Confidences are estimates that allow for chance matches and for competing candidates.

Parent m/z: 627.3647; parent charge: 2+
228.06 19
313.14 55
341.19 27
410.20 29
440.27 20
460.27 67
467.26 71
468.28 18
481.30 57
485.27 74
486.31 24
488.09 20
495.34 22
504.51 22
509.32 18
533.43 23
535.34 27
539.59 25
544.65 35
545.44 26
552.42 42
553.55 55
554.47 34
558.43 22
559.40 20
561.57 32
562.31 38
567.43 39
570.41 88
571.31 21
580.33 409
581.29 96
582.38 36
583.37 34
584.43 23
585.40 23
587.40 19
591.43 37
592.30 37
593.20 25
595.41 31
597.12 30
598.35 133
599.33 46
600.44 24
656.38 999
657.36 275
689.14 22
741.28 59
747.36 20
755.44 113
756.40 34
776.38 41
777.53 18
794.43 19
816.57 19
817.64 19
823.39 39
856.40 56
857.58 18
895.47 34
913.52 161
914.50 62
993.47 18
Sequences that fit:
* LNLKENIPNAK	0.70
Precursor neutral mass: 1252.715 Da
Ions assigned: a3 313.14; b3 341.19; a5 570.41; b5-18 580.33; b5 598.35; b5 13C 599.33; y6 656.38; y6 13C 657.36; y8-18 895.47; y8 913.52; y8 13C 914.50

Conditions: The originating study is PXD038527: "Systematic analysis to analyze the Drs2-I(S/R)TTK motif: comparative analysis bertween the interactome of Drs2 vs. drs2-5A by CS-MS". The specimen is from Saccharomyces cerevisiae. The study examines which proteins bind the ISTTK motif in the N-terminal tail of the yeast flippase Drs2. GFP pull-downs after in vivo DSSO crosslinking compare the interactome of Drs2-GFP with that of the drs2-5A-GFP mutant (ISTTK replaced by AAAAA). Conditions of this sample: material: cells; treatment: DSSO crosslinking 2.5 mM; extract: GFP-Trap pull-down. Protein digestion was performed with trypsin. Spectra were recorded on LTQ Orbitrap Velos using CID fragmentation. MS2 resolution: low (0.5 m/z tolerance).